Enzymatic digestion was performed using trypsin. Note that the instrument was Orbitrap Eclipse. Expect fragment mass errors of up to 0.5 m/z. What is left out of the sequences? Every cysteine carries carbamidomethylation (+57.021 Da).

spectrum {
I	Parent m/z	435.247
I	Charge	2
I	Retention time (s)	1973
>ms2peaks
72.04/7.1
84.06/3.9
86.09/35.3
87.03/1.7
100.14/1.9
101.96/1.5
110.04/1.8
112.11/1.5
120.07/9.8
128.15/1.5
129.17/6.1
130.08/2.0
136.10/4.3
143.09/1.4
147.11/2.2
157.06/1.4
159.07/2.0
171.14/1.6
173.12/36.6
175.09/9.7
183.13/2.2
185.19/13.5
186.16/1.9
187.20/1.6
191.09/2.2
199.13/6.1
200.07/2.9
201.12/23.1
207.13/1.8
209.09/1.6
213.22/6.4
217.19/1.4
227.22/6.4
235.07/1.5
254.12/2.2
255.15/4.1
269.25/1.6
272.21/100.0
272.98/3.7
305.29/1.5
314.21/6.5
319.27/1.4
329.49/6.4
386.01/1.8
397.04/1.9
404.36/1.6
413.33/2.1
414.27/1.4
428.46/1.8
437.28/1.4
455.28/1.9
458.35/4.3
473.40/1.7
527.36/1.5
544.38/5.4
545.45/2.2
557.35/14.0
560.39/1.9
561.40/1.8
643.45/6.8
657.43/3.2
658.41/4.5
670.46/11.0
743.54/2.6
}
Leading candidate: no confident match
Precursor neutral mass: 868.479 Da